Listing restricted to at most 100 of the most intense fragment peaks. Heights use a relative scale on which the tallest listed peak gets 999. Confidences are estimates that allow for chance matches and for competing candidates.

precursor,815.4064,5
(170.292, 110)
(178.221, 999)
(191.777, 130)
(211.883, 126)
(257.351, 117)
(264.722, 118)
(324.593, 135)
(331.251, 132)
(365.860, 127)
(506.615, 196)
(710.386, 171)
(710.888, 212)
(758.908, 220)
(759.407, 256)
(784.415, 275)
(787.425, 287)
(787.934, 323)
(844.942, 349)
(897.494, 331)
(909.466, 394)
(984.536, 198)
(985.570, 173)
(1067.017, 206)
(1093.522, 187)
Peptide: RLNVWDLSK[+114.0429]IGEEQSAEDAEDGPPELLFIHGGHTAK
Match confidence: 90%
Other contenders: none close
Theoretical neutral mass: 4071.9926 Da; Explained intensity: 59%; Cleavages seen: 9 of 35; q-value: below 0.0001; Source protein: Histone-binding protein RBBP7 (RBBP7, Q16576); Residues: 340-375; Protein's organism: Homo sapiens; Precursor neutral mass: 4071.996 Da; Stretches of unproven order: R1-D6, K9-A16, E17-A19, P24-K36
Fragment annotation:
m/z 710.386: y13++
m/z 710.888: y13++ isotope
m/z 758.908: y14++
m/z 759.407: y14++ isotope
m/z 784.415: b6
m/z 787.425: y15++
m/z 787.934: y15++ isotope
m/z 844.942: y16++
m/z 897.494: b7
m/z 909.466: y17++
m/z 984.536: b8
m/z 1067.017: y20++
m/z 1093.522: y21-H2O++

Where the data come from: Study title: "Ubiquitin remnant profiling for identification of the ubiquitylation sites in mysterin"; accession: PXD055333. Sampled organism(s): Homo sapiens. Experimental condition: strain: HEK293T; material: cells; genotype: mysterin RZ finger mutant (H4509A) overexpression; extract: K-ε-GG ubiquitin remnant peptide enrichment. The peptides result from digestion with trypsin. How were the spectra acquired? On Orbitrap Fusion Lumos, using HCD.